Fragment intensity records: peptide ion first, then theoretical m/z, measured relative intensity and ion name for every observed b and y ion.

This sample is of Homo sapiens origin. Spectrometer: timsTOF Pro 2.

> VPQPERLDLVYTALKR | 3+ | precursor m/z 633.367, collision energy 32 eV
Ion at 787.457, int. 100 "y13++"
Ion at 588.383, int. 62 "y5+"
Ion at 325.187, int. 60 "b3+"
Ion at 900.012, int. 50 "y15++"
Ion at 376.227, int. 46 "y6++"
Ion at 468.251, int. 46 "b8++"
Ion at 963.599, int. 41 "y8+"
Ion at 851.486, int. 30 "y14++"
Ion at 1048.579, int. 30 "b9+"
Ion at 524.793, int. 29 "b9++"
Ion at 574.327, int. 28 "b10++"
Ion at 798.443, int. 27 "b14++"
Ion at 751.446, int. 25 "y6+"
Ion at 482.303, int. 23 "y8++"
Ion at 935.495, int. 17 "b8+"
Ion at 487.335, int. 16 "y4+"
Ion at 596.358, int. 14 "y10++"
Ion at 1595.879, int. 13 "b14+"
Ion at 850.515, int. 9 "y7+"
Ion at 416.298, int. 6 "y3+"

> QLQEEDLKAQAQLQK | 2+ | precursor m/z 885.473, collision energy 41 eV
Ion at 628.294, int. 100 "b5+"
Ion at 715.410, int. 96 "y6+"
Ion at 743.321, int. 90 "b6+"
Ion at 1271.695, int. 89 "y11+"
Ion at 1055.537, int. 85 "b9+"
Ion at 914.542, int. 81 "y8+"
Ion at 370.208, int. 80 "b3+"
Ion at 984.500, int. 71 "b8+"
Ion at 242.150, int. 63 "b2+"
Ion at 516.314, int. 62 "y4+"
Ion at 388.255, int. 58 "y3+"
Ion at 1382.691, int. 53 "b12+"
Ion at 1027.626, int. 51 "y9+"
Ion at 499.251, int. 35 "b4+"
Ion at 1254.632, int. 35 "b11+"
Ion at 1142.653, int. 34 "y10+"
Ion at 275.171, int. 28 "y2+"
Ion at 786.447, int. 28 "y7+"
Ion at 1400.738, int. 14 "y12+"
Ion at 1528.797, int. 14 "y13+"
Ion at 587.351, int. 13 "y5+"
Ion at 856.405, int. 13 "b7+"
Ion at 1183.595, int. 13 "b10+"
Ion at 1623.834, int. 13 "b14+"

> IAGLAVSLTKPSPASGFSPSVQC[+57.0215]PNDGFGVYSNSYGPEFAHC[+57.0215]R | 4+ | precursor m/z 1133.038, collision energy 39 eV
Ion at 1374.582, int. 100 "y24++"
Ion at 725.456, int. 88 "b8+"
Ion at 842.967, int. 82 "b18++"
Ion at 799.451, int. 78 "b17++"
Ion at 1423.108, int. 78 "y25++"
Ion at 1217.502, int. 74 "y21++"
Ion at 1466.624, int. 62 "y26++"
Ion at 973.431, int. 58 "y8+"
Ion at 712.804, int. 57 "y12++"
Ion at 242.150, int. 54 "b3+"
Ion at 1424.601, int. 53 "y12+"
Ion at 612.372, int. 46 "b7+"
Ion at 984.544, int. 43 "b21++"
Ion at 794.336, int. 42 "y13++"
Ion at 525.340, int. 39 "b6+"
Ion at 954.598, int. 39 "b10+"
Ion at 1306.773, int. 37 "b14+"
Ion at 1281.532, int. 33 "y22++"
Ion at 1612.185, int. 33 "y29++"
Ion at 355.234, int. 32 "b4+"
Ion at 1331.066, int. 32 "y23++"
Ion at 526.329, int. 30 "b11++"
Ion at 826.503, int. 20 "b9+"
Ion at 1597.895, int. 18 "b17+"
Ion at 1137.487, int. 17 "y20++"
Ion at 426.271, int. 13 "b5+"
Ion at 1128.588, int. 13 "b23++"

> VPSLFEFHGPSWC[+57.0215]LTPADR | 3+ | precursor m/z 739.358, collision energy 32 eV
Ion at 692.838, int. 100 "b12++"
Ion at 559.283, int. 37 "y5+"
Ion at 820.424, int. 34 "b7+"
Ion at 458.236, int. 28 "y4+"
Ion at 832.398, int. 28 "y7+"
Ion at 672.367, int. 15 "y6+"
Ion at 1259.584, int. 13 "y11+"
Ion at 836.880, int. 12 "y14++"

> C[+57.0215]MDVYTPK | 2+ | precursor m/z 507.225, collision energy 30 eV
Ion at 345.213, int. 100 "y3+"
Ion at 853.412, int. 89 "y7+"
Ion at 722.372, int. 75 "y6+"
Ion at 244.166, int. 62 "y2+"
Ion at 607.345, int. 38 "y5+"
Ion at 506.174, int. 36 "b4+"
Ion at 407.105, int. 20 "b3+"

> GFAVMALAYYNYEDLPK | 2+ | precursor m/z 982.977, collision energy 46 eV
Ion at 1204.552, int. 100 "y9+"
Ion at 375.203, int. 90 "b4+"
Ion at 690.364, int. 73 "b7+"
Ion at 1459.710, int. 60 "y12+"
Ion at 1275.589, int. 59 "y10+"
Ion at 276.134, int. 50 "b3+"
Ion at 577.280, int. 39 "b6+"
Ion at 1388.673, int. 33 "y11+"
Ion at 1087.528, int. 31 "b10+"
Ion at 1201.571, int. 16 "b11+"
Ion at 764.383, int. 14 "y6+"
Ion at 878.425, int. 14 "y7+"
Ion at 924.465, int. 14 "b9+"
Ion at 1041.489, int. 14 "y8+"

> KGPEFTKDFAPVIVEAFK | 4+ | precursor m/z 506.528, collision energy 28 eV
Ion at 660.335, int. 100 "b6+"
Ion at 609.811, int. 87 "b11++"
Ion at 412.219, int. 81 "b4+"
Ion at 365.218, int. 78 "y3+"
Ion at 494.261, int. 78 "y4+"
Ion at 559.287, int. 35 "b5+"
Ion at 706.413, int. 33 "y6+"

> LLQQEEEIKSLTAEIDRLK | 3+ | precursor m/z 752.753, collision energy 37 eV
Ion at 387.229, int. 100 "y6++"
Ion at 1015.542, int. 95 "y17++"
Ion at 644.409, int. 67 "y5+"
Ion at 887.483, int. 53 "y15++"
Ion at 483.293, int. 48 "b4+"
Ion at 951.513, int. 48 "y16++"
Ion at 355.234, int. 44 "b3+"
Ion at 637.377, int. 43 "y11++"
Ion at 741.378, int. 43 "b6+"
Ion at 416.298, int. 40 "y3+"
Ion at 422.748, int. 28 "y7++"
Ion at 1145.652, int. 26 "y10+"
Ion at 822.962, int. 25 "y14++"
Ion at 612.335, int. 22 "b5+"
Ion at 773.452, int. 20 "y6+"
Ion at 1515.874, int. 19 "y13+"
Ion at 573.330, int. 14 "y10++"
Ion at 260.197, int. 11 "y2+"
Ion at 531.325, int. 11 "y4+"
Ion at 556.303, int. 11 "b9++"
Ion at 945.536, int. 11 "y8+"
Ion at 844.489, int. 10 "y7+"

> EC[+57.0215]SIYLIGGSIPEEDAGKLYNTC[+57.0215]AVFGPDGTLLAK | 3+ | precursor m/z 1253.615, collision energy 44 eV
Ion at 814.467, int. 100 "y8+"
Ion at 1497.250, int. 95 "y29++"
Ion at 1635.324, int. 90 "y31++"
Ion at 879.428, int. 86 "b7+"
Ion at 1563.784, int. 81 "y15+"
Ion at 936.450, int. 78 "b8+"
Ion at 1016.998, int. 76 "b19++"
Ion at 602.387, int. 73 "y6+"
Ion at 1440.708, int. 71 "y28++"
Ion at 1371.143, int. 56 "b25++"
Ion at 377.113, int. 51 "b3+"
Ion at 1444.678, int. 43 "b26++"
Ion at 1117.625, int. 41 "y11+"
Ion at 1283.628, int. 40 "y24++"
Ion at 674.850, int. 38 "y13++"
Ion at 871.488, int. 35 "y9+"
Ion at 1188.662, int. 33 "y12+"
Ion at 766.344, int. 21 "b6+"
Ion at 1412.197, int. 21 "y27++"
Ion at 993.471, int. 19 "b9+"
Ion at 1340.170, int. 19 "y25++"
Ion at 1098.530, int. 17 "b20++"
Ion at 1155.552, int. 17 "b21++"
Ion at 1383.686, int. 17 "y26++"
Ion at 490.197, int. 16 "b4+"
Ion at 1018.557, int. 16 "y10+"
Ion at 1080.503, int. 16 "b10+"
Ion at 1321.609, int. 16 "b24++"
Ion at 1449.741, int. 16 "y14+"
Ion at 1553.792, int. 16 "y30++"

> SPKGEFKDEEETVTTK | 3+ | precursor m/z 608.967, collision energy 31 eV
Ion at 499.251, int. 100 "b5+"
Ion at 756.857, int. 91 "y13++"
Ion at 738.846, int. 80 "b13++"
Ion at 349.208, int. 62 "y3+"
Ion at 445.224, int. 62 "b8++"
Ion at 549.324, int. 47 "y5+"
Ion at 807.409, int. 38 "y7+"
Ion at 448.277, int. 29 "y4+"
Ion at 663.825, int. 28 "y11++"
Ion at 1326.642, int. 26 "y11+"
Ion at 936.452, int. 13 "y8+"

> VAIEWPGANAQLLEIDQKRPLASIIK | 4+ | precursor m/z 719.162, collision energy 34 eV
Ion at 1025.605, int. 100 "y18++"
Ion at 1138.160, int. 89 "y21++"
Ion at 413.239, int. 67 "b4+"
Ion at 933.065, int. 60 "y16++"
Ion at 599.319, int. 40 "b5+"
Ion at 741.487, int. 36 "y7+"
Ion at 1295.721, int. 33 "y23++"
Ion at 812.493, int. 17 "y14++"
Ion at 824.430, int. 16 "b8+"

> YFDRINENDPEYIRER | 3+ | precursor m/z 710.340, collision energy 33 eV
Ion at 481.756, int. 100 "y7++"
Ion at 596.291, int. 26 "y9++"
Ion at 632.783, int. 20 "b10++"
Ion at 426.166, int. 17 "b3+"
Ion at 1167.506, int. 16 "b9+"
Ion at 539.270, int. 15 "y8++"
Ion at 368.709, int. 13 "y5++"
Ion at 584.257, int. 13 "b9++"
Ion at 809.394, int. 13 "b6+"
Ion at 865.453, int. 10 "y6+"
Ion at 774.376, int. 7 "y12++"
Ion at 962.505, int. 7 "y7+"
Ion at 717.834, int. 4 "y11++"
Ion at 573.347, int. 3 "y4+"
Ion at 582.267, int. 3 "b4+"

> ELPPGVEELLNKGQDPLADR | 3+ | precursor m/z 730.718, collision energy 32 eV
Ion at 670.370, int. 100 "y12++"
Ion at 925.984, int. 61 "y17++"
Ion at 436.217, int. 59 "y8++"
Ion at 974.510, int. 57 "y18++"
Ion at 571.320, int. 52 "y5+"
Ion at 686.347, int. 41 "y6+"
Ion at 871.427, int. 38 "y8+"
Ion at 340.187, int. 17 "b3+"